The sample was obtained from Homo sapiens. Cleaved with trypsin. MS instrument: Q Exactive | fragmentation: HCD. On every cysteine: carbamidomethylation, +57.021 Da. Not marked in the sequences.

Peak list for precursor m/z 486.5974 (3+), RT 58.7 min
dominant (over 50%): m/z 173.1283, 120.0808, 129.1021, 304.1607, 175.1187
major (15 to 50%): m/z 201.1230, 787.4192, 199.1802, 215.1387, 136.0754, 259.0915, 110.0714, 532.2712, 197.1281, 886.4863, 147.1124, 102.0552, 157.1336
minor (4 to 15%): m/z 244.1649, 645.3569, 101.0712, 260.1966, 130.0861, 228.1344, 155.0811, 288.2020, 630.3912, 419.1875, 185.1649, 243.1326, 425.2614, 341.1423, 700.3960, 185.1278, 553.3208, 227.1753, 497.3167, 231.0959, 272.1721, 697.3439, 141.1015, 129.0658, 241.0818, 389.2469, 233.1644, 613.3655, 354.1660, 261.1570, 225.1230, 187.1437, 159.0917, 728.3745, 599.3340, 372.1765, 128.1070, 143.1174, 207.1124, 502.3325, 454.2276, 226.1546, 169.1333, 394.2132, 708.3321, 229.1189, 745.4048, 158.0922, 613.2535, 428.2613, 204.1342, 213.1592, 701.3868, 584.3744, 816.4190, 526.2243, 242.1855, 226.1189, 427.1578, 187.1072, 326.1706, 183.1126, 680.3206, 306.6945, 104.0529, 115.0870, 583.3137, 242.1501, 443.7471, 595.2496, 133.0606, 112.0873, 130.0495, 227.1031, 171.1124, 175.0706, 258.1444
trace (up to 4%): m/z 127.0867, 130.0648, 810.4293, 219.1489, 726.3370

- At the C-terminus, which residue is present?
  Arginine, R.

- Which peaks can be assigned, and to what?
  y1 +R 175.1187
y2 +L 288.2020
y3 +H 425.2614
y4 +Q 553.3208
y6 +SF 787.4192
y6++ 394.2132
y7 +V 886.4863
y7++ 443.7471
b2 +SI 201.1230
y1-NH3 158.0922
b2-H2O 183.1126
a2 173.1283
internal IEE-H2O 354.1660
internal IEE 372.1765
immonium Q 101.0712
immonium E 102.0552
immonium H 110.0714
immonium R-NH3 112.0873
immonium F 120.0808

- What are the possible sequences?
  1. SIEEIVSFQHLR, near certain
Another precursor seems to contribute: DIKPENLLLDER, 3+, precursor 485.60. Ions: b2 229.1189, y2 304.1607, y3 419.1875, y4 532.2712, y5 645.3569, b7 810.4293